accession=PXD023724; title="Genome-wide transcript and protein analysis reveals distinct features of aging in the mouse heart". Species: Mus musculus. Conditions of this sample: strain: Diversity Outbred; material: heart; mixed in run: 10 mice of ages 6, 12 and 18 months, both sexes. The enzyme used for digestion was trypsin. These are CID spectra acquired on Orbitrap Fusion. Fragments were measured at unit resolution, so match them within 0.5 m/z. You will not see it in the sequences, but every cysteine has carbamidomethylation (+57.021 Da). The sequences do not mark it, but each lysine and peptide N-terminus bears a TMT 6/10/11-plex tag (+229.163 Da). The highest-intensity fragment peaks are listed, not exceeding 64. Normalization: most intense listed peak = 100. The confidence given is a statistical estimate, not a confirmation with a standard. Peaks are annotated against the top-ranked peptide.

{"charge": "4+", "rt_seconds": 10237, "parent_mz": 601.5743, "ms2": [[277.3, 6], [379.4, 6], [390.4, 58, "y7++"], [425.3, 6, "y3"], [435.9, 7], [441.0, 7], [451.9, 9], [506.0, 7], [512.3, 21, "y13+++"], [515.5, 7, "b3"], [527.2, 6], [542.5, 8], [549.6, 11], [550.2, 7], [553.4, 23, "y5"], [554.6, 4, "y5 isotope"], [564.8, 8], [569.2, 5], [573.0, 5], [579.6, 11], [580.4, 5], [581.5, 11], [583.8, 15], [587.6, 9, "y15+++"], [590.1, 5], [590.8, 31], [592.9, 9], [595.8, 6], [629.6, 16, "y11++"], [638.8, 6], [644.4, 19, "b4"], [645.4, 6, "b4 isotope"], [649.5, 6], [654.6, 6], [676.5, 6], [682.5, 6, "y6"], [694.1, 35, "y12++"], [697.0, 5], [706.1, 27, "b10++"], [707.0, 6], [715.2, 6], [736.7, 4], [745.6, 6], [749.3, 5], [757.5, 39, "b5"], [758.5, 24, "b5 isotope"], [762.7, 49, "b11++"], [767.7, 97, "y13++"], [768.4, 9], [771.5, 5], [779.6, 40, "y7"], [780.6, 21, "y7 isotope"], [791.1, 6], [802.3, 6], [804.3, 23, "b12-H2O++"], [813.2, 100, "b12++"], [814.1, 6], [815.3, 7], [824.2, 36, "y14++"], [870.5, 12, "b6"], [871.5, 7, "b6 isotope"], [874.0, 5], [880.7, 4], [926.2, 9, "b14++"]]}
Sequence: VADELLFEELLTPEGAHIR plus a sodium ion in place of a proton (+21.982 Da), site not determined, fairly confident
Protein's organism: Mus musculus
Precursor neutral mass: 2402.268 Da